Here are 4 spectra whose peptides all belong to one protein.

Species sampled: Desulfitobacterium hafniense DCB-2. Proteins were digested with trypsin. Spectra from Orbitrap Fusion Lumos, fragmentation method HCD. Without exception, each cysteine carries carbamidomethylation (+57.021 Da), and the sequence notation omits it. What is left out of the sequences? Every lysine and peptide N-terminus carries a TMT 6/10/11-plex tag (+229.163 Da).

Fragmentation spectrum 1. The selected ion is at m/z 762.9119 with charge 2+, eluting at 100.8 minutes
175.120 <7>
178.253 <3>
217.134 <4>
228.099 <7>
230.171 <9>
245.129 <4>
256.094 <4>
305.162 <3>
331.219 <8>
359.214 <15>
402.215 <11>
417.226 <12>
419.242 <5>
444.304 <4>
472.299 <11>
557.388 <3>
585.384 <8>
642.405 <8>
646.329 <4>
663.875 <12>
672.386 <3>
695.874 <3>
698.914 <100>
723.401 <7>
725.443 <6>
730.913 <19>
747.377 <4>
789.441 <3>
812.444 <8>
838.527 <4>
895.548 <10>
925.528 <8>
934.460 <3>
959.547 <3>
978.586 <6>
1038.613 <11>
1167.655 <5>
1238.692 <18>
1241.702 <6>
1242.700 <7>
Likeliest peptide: ELLGM(+15.99)LGM(+15.99)PFR
Estimated confidence: 0.99
Fragment assignments:
730.91 precursor-CH4SO 2+
359.21 b1
402.22 y3-NH3
472.30 b2
895.55 b7-CH4SO
230.17 tag ion
585.38 b3
331.22 a1
642.41 b4
175.12 y1
725.44 b5-CH4SO
419.24 y3
444.30 a2
838.53 b6-CH4SO
557.39 a3
305.16 y2-NH3
789.44 b5
672.39 y6-CH4SO
959.55 b7

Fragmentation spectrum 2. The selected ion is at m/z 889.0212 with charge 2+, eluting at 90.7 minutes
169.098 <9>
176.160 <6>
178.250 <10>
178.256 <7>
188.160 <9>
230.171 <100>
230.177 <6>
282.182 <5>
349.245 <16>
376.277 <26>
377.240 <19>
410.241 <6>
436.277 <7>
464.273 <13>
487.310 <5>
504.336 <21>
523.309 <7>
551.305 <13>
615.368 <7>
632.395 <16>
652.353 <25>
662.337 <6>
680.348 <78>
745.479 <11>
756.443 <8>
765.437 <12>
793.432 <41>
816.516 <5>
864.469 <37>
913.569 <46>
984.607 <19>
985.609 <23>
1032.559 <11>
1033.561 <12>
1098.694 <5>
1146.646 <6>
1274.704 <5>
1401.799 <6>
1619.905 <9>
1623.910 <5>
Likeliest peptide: FSSEIAPALQQK
Estimated confidence: 0.99
Fragment assignments:
230.17 tag ion
680.35 b4
913.57 y6
793.43 b5
864.47 b6
376.28 y1
652.35 a4
985.61 y7 isotope
504.34 y2
984.61 y7
377.24 b1
349.25 a1
632.40 y3
551.31 b3
464.27 b2
1033.56 b8 isotope
765.44 a5
1032.56 b8
745.48 y4
169.10 int(AP)
436.28 a2
615.37 y3-NH3
523.31 a3
410.24 int(PALQ)
662.34 b4-H2O
816.52 y5
487.31 y2-NH3
282.18 int(IAP)

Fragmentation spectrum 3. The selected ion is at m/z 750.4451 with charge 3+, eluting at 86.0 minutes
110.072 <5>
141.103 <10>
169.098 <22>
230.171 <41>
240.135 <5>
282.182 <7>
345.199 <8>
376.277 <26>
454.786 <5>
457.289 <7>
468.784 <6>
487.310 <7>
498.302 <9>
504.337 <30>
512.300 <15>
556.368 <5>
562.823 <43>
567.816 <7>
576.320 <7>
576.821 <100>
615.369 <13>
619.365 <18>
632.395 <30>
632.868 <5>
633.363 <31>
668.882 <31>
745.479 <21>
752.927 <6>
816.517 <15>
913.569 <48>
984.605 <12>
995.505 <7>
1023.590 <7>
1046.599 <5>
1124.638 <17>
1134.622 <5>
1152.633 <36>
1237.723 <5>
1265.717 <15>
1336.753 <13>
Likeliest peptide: DKFSSEIAPALQQK
Estimated confidence: 0.99
Fragment assignments:
576.82 b6 2+
913.57 y6
230.17 tag ion
1152.63 b6
668.88 b8 2+
633.36 b7 2+
632.40 y3
504.34 y2
376.28 y1
169.10 int(AP)
745.48 y4
1124.64 a6
1265.72 b7
512.30 b5 2+
816.52 y5
615.37 y3-NH3
1336.75 b8
984.61 y7
141.10 int(AP-CO)
345.20 b1
457.29 y6 2+
567.82 b6-H2O 2+
487.31 y2-NH3
282.18 int(IAP)
1023.59 b5
468.78 b4 2+
752.93 b10 2+
1134.62 b6-H2O
1237.72 a7
240.14 int(APA)

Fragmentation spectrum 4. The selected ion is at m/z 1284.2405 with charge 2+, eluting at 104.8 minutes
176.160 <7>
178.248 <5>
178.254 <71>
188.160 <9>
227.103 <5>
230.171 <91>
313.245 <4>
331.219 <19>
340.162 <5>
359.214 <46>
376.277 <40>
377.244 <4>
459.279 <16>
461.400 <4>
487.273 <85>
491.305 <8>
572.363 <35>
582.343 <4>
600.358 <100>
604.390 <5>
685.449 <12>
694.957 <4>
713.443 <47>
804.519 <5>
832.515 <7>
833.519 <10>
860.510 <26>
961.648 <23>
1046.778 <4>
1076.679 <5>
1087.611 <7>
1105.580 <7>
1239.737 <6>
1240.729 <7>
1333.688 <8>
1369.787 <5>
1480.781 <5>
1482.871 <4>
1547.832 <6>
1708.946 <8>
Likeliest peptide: EQLIFPEIEYDKIDK
Estimated confidence: 0.99
Fragment assignments:
600.36 b3
230.17 tag ion
487.27 b2
713.44 b4
359.21 b1
376.28 y1
572.36 a3
860.51 b5
961.65 y4
331.22 a1
459.28 a2
685.45 a4
491.31 y2
832.52 a5
1239.74 y6
1076.68 y5
227.10 int(PE)
604.39 y3
582.34 b3-H2O

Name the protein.
Large ribosomal subunit protein uL5 (rplE, B8G1X8).

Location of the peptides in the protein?
DKFSSEIAPALQQK (6-19), FSSEIAPALQQK (8-19), EQLIFPEIEYDKIDK (134-148), ELLGMLGMPFR (168-178).

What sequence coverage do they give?
Sequence coverage: 40/179 residues, 22%.